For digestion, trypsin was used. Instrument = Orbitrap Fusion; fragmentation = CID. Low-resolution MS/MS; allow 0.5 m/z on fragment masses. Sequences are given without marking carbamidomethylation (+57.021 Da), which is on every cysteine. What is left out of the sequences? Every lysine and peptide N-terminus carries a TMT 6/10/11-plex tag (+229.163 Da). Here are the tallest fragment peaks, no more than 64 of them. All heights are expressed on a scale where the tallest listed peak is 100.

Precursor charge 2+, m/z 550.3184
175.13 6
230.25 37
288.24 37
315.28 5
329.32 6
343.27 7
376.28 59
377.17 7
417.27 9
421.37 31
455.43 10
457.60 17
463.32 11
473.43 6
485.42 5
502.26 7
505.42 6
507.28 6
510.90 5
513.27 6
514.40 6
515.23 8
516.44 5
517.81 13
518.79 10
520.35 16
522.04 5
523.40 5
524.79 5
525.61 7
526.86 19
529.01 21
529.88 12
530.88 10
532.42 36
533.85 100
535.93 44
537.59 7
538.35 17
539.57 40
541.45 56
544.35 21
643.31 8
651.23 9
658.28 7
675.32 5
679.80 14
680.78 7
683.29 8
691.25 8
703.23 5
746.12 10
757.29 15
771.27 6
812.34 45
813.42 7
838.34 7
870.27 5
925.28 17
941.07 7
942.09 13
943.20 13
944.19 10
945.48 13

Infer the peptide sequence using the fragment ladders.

Neutral mass 1098.622 Da (precursor m/z 550.3184, 2+).

Here is the y series, read from the C-terminus and starting from water plus a proton (19.018):
y1 175.13: +156.11 = R
y2 288.24: +113.11 = L/I
y3 417.27: +129.03 = E
y5 643.31: +226.04 = possibly E + P, or L/I + L/I (order not shown)
y6 771.27: +127.96 = Q
Gap between the last y ion and the whole peptide (MH+): 328.36 = V with the terminal +229.16

Here is the b series, read from the N-terminus and starting from a proton (1.007):
b1 329.32: +328.31 = V with the terminal +229.16
b? 683.29: +353.97 = unidentified residues
b? 812.34: +129.05 = E
b? 925.28: +112.94 = L/I
From the last b ion to the whole peptide (MH+, less water): 156.34 = R

These steps get as far as VQ(226.04 Da)ELR, leaving the gaps open. Mass does not tell L from I, so L stands for either.

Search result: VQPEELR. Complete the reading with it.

PE accounts for the 226.04 gap (calc. 226.095).
The whole peptide comes to 1098.624 Da, against 1098.622 measured.

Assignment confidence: strong
Fragment annotation:
y1	175.13
y2	288.24
y3	417.27
y5	643.31
y6	771.27
b1	329.32
b4	683.29
b5	812.34
b6	925.28
prec-18^2	541.45
b5 isotope	813.42